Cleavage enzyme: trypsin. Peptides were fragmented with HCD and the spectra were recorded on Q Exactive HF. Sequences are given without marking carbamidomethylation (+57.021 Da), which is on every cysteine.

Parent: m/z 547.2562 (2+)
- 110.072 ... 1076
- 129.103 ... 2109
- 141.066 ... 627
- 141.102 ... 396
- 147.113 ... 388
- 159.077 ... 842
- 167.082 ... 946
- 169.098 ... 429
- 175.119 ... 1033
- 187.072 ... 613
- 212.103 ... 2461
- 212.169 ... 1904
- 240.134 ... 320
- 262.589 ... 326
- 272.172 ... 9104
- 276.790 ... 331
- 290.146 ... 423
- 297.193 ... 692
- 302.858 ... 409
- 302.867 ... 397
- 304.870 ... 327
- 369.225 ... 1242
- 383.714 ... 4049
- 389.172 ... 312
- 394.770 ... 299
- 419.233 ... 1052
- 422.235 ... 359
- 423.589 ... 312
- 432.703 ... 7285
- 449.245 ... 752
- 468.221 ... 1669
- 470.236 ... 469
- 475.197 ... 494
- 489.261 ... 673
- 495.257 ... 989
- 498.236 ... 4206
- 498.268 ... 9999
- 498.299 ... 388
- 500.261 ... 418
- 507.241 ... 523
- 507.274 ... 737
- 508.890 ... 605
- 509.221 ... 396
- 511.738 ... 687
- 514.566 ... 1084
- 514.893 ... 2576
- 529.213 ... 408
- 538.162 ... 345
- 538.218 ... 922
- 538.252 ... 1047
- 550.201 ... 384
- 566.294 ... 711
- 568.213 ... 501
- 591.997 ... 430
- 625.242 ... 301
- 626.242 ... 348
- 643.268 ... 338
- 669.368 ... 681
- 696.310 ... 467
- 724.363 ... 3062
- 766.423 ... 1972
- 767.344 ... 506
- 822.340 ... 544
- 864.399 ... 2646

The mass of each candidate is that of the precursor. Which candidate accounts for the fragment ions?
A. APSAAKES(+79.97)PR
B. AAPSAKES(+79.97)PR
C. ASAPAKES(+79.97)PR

C.

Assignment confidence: 99%
Ions assigned: 141.07 (b2-H2O) | 141.10 (internal AP-CO) | 159.08 (b2) | 169.10 (internal AP) | 175.12 (y1) | 212.10 (b3-H2O) | 240.13 (internal APA) | 272.17 (y2) | 297.19 (internal PAK) | 383.71 (y7-H3PO4 2+) | 419.23 (y8-H3PO4 2+) | 432.70 (y7 2+) | 468.22 (y8 2+) | 470.24 (y4-H3PO4) | 498.27 (prec-H3PO4 2+) | 511.74 (y9 2+) | 538.25 (prec-H2O 2+) | 550.20 (y4-H2O) | 568.21 (y4) | 669.37 (y6-H3PO4) | 696.31 (y5) | 724.36 (b8-H3PO4) | 766.42 (y7-H3PO4) | 767.34 (y6) | 822.34 (b8) | 864.40 (y7)